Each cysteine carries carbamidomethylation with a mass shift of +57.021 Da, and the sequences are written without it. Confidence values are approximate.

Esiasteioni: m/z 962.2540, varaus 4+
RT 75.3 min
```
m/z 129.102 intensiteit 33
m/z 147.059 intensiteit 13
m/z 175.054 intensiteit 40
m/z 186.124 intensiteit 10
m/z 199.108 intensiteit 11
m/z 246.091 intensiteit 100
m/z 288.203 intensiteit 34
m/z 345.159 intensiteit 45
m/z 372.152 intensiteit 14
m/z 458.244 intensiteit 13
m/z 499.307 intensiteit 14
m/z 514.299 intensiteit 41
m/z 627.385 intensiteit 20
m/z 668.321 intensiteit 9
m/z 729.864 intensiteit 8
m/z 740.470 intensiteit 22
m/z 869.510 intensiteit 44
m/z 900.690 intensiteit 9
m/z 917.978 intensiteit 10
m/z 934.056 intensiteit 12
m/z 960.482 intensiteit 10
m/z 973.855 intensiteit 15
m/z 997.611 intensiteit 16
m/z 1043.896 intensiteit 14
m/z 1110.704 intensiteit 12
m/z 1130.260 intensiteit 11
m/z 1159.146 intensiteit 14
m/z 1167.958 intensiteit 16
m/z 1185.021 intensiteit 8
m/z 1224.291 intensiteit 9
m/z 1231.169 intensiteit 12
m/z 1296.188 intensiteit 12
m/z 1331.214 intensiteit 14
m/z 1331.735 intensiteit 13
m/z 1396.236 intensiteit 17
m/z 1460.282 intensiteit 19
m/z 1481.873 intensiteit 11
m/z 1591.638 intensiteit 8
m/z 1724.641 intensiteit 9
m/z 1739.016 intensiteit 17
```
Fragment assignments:
y2	288.203
y4	514.299
y5	627.385
y6	740.470
y7	869.510
y8	997.611
y8^2	499.307
y9	1110.704
y12	1481.873
y14	1739.016
y15^2	934.056
y19^2	1159.146
y21^2	1231.169
y23^2	1331.214
y29^3	1130.260
y30^3	1167.958
b1	175.054
b2	246.091
b3	345.159
b4	458.244
a1	147.059
int. NEQ	372.152
Leading candidate: [Carbamyl]-MAVLNEQVKEAEGSSAEYKKEIEELKELLPEIR - 0.99
Mods: carbamylation on the N-terminus | Monoisotopic mass: 3844.9768 Da | Share of listed intensity explained: 71% | Measured neutral mass: 3844.987 Da | Order taken from the database: N5-E10, A11-E12, G13-S14, S15-Y18, K20-E21, I22-E24, P30-E31, I32-R33

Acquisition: The sample was obtained from Homo sapiens. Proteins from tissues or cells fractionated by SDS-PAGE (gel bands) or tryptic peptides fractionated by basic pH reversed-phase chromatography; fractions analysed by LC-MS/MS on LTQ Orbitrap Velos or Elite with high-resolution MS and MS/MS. Recorded for this sample: clinical group: histologically normal; time: fetal; material: ovary; extract: basic reversed-phase peptide fractionation; method: basic reversed-phase fractionation, LTQ Orbitrap Elite; fraction: 21. The digest was prepared with trypsin. Fragmentation = HCD.